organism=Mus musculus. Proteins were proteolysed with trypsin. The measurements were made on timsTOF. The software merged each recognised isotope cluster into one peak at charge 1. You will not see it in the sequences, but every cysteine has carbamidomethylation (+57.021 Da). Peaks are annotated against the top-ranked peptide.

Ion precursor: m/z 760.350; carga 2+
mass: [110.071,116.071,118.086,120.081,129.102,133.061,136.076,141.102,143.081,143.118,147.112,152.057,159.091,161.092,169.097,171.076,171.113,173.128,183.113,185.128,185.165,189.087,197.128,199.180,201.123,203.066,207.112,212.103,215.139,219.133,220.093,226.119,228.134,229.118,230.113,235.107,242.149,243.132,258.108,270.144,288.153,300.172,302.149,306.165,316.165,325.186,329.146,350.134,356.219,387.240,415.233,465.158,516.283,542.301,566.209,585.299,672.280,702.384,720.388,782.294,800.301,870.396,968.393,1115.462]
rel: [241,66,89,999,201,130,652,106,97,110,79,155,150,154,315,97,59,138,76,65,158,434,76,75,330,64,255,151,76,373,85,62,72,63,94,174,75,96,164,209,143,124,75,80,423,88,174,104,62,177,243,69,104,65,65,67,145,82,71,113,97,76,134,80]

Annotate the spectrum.
120.081 Imm-F | 136.076 Imm-Y | 316.165 internal PAF | 219.133 y2 | 201.123 y2-H2O | 207.112 a2 | 415.233 internal PAFV | 270.144 internal TPA | 235.107 b2 | 288.153 y3-H2O | 968.393 b9 | 782.294 b7-H2O | 350.134 b3 | 800.301 b7 | 118.086 y1 | 702.384 y7-H2O | 306.165 y3 | 1115.462 b10 | 720.388 y7 | 465.158 b4

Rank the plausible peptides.
YADDSFTPAFVSTV 0.99

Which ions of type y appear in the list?
y1, y2, y3 and y7.

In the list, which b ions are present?
b2, b3, b4, b7, b9 and b10.

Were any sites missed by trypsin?
No missed cleavages.

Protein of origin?
Ras-related protein Rab-3D (Rab3d, P35276), residues 42 to 55 (shared; other genes: 1).